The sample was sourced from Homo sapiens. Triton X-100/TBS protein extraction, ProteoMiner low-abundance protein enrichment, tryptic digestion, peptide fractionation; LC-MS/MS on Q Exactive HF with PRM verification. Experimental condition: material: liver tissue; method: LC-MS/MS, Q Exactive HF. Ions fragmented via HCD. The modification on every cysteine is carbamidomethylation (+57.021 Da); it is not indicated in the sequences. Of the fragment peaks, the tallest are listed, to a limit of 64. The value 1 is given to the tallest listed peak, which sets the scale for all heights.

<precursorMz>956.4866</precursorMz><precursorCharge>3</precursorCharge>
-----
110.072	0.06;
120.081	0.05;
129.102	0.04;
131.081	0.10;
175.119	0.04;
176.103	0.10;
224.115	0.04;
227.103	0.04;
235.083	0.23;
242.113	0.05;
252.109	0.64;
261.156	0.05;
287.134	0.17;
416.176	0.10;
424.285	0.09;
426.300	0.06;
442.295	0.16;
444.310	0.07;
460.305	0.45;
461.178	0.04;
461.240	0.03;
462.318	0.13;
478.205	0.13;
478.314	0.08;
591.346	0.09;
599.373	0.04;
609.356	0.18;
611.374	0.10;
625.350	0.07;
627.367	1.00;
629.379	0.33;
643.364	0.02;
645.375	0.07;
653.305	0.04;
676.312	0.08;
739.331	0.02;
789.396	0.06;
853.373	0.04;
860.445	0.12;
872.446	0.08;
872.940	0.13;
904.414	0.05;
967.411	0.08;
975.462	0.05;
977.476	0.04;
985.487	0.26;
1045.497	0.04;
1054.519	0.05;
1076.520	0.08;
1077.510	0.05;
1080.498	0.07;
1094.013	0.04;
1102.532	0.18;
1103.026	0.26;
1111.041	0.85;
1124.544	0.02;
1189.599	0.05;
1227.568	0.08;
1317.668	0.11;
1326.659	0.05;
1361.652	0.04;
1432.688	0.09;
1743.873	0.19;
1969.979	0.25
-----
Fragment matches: y1 = 175.119, y6 = 676.312, y7 = 789.396, y8 = 860.445, y9 = 975.462, y10 = 1076.520, y11 = 1189.599, y12 = 1317.668, y13 = 1432.688, y16 = 1743.873, y16^2 = 872.446, y18 = 1969.979, y18^2 = 985.487, y20^2 = 1111.041, y19-NH3^2 = 1045.497, y20-NH3^2 = 1102.532, b5-H2O = 629.379, NHPE internal = 478.205, immonium H = 110.072, y16^2+i = 872.940, y20-NH3^2+i = 1103.026
Putative peptide: YTLLRNHPEPTLDQLTDALGGNLCR - 99%
Molecular formula: C123H199N37O40S | Error: -0.6 ppm | Explained intensity: 41% | Backbone bonds with an ion: 12 of 24 | Organism: Homo sapiens | Neutral mass: 2866.438 Da | Order taken from the database: Y1-R5, N6-H7, P8-E9, P10-L12, G20-C24